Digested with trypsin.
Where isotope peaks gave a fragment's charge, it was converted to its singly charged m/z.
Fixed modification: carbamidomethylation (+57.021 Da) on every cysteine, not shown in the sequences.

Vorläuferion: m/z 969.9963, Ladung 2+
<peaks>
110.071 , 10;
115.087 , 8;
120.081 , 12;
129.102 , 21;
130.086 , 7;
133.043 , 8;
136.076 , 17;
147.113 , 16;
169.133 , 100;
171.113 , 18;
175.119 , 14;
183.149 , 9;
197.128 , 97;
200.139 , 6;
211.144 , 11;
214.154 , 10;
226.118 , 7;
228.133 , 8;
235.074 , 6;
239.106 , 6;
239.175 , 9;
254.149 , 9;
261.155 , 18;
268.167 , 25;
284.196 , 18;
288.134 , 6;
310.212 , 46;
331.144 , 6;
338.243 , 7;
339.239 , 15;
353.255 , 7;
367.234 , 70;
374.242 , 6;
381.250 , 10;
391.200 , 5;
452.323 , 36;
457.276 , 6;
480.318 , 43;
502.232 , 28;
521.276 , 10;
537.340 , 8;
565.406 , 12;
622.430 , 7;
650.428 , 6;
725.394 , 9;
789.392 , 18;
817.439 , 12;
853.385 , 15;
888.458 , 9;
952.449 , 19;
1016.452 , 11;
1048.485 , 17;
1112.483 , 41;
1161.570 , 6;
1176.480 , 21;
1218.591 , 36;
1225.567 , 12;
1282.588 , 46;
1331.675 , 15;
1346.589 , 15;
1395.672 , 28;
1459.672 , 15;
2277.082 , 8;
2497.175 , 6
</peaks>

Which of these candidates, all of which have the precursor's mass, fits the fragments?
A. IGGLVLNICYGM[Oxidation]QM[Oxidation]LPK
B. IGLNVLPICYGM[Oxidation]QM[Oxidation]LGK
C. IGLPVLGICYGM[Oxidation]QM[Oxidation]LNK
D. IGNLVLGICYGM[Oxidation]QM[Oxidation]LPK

C

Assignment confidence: high, 99%
Peak labels: internal-GLPV 367.234, internal-LPV 310.212, y_11-CH4SO 1282.588, b_5 480.318, y_9-CH4SO 1112.483, a_5 452.323, y_12-CH4SO 1395.672, internal-GLP 268.167, y_9 1176.480, y_1-H2O 129.102, y_8-CH4SO 952.449, b_2 171.113, y_2 261.155, b_3 284.196, y_7-CH4SO 789.392, imm Y 136.076, y_1 147.113, y_11 1346.589, y_7 853.385, y_12 1459.672, y_10-CH4SO 1225.567, y_8 1016.452, b_4 381.250, y_4 521.276, imm C(cam) 133.043, y_1-NH3 130.086, a_4 353.255, a_7 622.430, b_7 650.428, y_4-CH4SO 457.276, y_3 374.242, internal-GIC 331.144